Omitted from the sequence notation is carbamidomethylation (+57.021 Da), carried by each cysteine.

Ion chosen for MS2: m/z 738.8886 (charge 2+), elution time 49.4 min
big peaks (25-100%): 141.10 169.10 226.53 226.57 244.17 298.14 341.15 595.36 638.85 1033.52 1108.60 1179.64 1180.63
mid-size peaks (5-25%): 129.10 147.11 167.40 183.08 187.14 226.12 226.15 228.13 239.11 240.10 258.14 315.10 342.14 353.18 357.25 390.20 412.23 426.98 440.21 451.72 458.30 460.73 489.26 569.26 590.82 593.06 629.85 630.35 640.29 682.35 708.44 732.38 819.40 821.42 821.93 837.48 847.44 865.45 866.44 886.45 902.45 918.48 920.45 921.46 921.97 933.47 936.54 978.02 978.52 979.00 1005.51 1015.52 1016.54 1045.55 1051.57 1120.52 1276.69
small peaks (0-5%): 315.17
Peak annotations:
mz,ion
147.11,y1 +K
244.17,y2 +P
357.25,y3 +L
458.30,y4 +T
595.36,y5 +H
708.44,y6 +I
837.48,y7 +E
936.54,y8 +V
1051.57,y9 +D
1108.60,y10 +G
1179.64,y11 +A
1276.69,y12 +P
638.85,y12^2
298.14,b3 +[+42.0106]-SAP
640.29,b7
1120.52,b11
129.10,y1-H2O
226.15,y2-H2O
629.85,y12-H2O^2
630.35,y12-NH3^2
183.08,b2-H2O
141.10,int AP-CO
169.10,int AP
226.12,int PAG
239.11,int HT
341.15,int PAGD
440.21,int PAGDV
569.26,int PAGDVE
Sequences that fit:
#1 [+42.0106]-SAPAGDVEIHTLPK, 0.99
Elemental formula: C65H105N17O22 | Matched intensity: 60% | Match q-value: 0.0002 | Protein match: dihydroxy-acid dehydratase (FOMPIDRAFT_1021759, S8EMA7) | Protein positions: 2-15

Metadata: The sample analysed here came from Fomitopsis pinicola. The protease here was trypsin. Measurements were performed with Orbitrap Exploris 480 as the instrument.